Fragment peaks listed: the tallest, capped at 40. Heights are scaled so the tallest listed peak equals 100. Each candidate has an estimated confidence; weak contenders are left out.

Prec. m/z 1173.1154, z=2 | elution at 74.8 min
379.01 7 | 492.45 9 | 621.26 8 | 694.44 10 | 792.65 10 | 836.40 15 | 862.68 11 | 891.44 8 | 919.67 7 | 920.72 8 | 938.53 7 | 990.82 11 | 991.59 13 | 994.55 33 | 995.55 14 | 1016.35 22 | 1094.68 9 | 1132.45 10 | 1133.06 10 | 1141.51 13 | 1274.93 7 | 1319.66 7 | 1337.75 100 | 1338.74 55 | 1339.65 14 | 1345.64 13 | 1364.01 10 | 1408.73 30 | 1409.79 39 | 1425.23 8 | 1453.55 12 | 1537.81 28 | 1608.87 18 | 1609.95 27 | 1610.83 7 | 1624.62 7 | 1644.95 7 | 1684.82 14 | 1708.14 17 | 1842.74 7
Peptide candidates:
- QSVPLLVAEAPFVGTGM[Oxidation]EGVTAR [good, 90%]
Mods: oxidation on M17
Molecular formula: C103H169N27O33S
Monoisotopic mass: 2344.2097 Da
Precursor error: +2.8 ppm
Explained intensity: 54%
Bonds covered: 7 of 22
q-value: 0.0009
Neutral mass: 2344.216 Da
Residues the ladder does not order: Q1-V3, P4-V7, P11-V13, G14-T15, G16-R23
Peak labels:
1337.75,y13
1338.74,y13 isotope
994.55,y10
1408.73,y14
1537.81,y15
1016.35,y20++
1608.87,y16
836.40,y8
995.55,y10 isotope
991.59,b10-NH3
621.26,y12++ or b6-NH3
920.72,b9-NH3
1319.66,y13-H2O
919.67,b9-H2O

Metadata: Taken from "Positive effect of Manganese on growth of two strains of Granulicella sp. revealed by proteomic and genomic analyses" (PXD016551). Sample species: Granulicella sp. Experimental condition: strain: WH15; genome: CP042596; material: cells (cytosolic protein extract); time: day 4 of growth; medium: PSYL5 medium. enzyme=trypsin. Fragmentation: CID; instrument: LTQ Orbitrap Velos. MS2 resolution: low (0.5 m/z tolerance).